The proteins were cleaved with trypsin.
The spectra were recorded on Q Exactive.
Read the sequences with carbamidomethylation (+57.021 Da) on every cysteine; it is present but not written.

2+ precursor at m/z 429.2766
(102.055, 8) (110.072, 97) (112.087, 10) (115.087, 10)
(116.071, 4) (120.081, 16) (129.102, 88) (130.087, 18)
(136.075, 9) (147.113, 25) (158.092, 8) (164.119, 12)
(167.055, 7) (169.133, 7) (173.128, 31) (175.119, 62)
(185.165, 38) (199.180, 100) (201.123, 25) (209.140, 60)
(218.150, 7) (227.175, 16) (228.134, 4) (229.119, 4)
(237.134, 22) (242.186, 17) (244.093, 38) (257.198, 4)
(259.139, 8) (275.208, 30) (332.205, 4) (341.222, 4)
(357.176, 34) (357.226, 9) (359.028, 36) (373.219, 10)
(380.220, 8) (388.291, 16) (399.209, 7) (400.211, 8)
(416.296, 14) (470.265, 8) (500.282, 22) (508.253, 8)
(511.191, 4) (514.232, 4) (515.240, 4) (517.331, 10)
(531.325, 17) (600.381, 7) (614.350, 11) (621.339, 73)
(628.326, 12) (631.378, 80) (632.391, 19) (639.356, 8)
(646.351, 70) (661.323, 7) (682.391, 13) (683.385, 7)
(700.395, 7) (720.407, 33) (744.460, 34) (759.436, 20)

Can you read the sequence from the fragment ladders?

The precursor's neutral mass is 856.539 Da, given m/z 429.2766 and charge 2+.

The y series goes from the C-terminus, and its starting value is water plus a proton (19.018):
y1 147.113: +128.095 = K
y2 275.208: +128.095 = K
y3 388.291: +113.083 = L/I
y4 517.331: +129.040 = E
y5 631.378: +114.047 = N
y6 744.460: +113.082 = L/I
From the final y ion to the whole peptide (MH+): 113.09 = L/I

b ladder, starting at 1.007 for a proton, read from the N-terminus:
b2 227.175: +226.168 = tentatively L/I + L/I
b3 341.222: +114.047 = N
b4 470.265: +129.043 = E
End of the b ladder to MH+ - H2O: 369.27 = residues not identified by this step

The assignment is LINEIKK, and calculation gives its mass as 856.538 Da. These steps cannot tell L from I.

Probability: 95%
Not ruled out: ILNELKK (confidence 5%)
Fragment ions for the leading candidate: 199.18 is a(2); 129.10 is y(1)-H2O; 631.38 is y(5); 357.18 is int(INE); 744.46 is y(6); 275.21 is y(2); 147.11 is y(1); 130.09 is y(1)-NH3; 388.29 is y(3); 227.18 is b(2); 614.35 is y(5)-NH3; 517.33 is y(4); 470.27 is b(4); 102.06 is immonium E; 257.20 is y(2)-H2O; 341.22 is b(3)